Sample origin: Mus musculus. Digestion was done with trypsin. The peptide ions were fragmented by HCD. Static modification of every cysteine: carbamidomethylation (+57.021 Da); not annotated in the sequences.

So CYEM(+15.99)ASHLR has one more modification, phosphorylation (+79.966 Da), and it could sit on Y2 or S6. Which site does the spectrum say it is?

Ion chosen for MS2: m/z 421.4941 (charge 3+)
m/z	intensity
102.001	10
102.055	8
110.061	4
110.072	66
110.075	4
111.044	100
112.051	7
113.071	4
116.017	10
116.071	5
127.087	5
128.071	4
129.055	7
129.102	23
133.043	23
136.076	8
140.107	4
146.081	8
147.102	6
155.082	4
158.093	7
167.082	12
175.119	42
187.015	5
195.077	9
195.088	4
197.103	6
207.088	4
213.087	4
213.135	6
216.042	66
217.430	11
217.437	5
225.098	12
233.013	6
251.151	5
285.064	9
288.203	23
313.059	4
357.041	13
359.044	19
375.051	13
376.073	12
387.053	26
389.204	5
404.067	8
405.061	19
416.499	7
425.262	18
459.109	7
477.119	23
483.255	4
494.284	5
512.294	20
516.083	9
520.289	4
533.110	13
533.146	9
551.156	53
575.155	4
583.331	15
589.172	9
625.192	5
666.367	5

With the modification on Y2 there is a fit to y4 at 512.294, b3 at 533.110 and y5 at 583.331; with it on S6 there is not. The modified site is Y2, giving CY(+79.97)EM(+15.99)ASHLR.

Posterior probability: 99%
Identified fragments: [(102.055, "immonium E"), (110.072, "immonium H"), (133.043, "a1"), (136.076, "immonium Y"), (158.093, "y1-NH3"), (175.119, "y1"), (213.135, "y3++"), (216.042, "immonium Y(ph)"), (288.203, "y2"), (376.073, "a2"), (404.067, "b2"), (425.262, "y3"), (494.284, "y4-H2O"), (512.294, "y4"), (533.110, "b3"), (583.331, "y5"), (666.367, "y6-CH4SO")]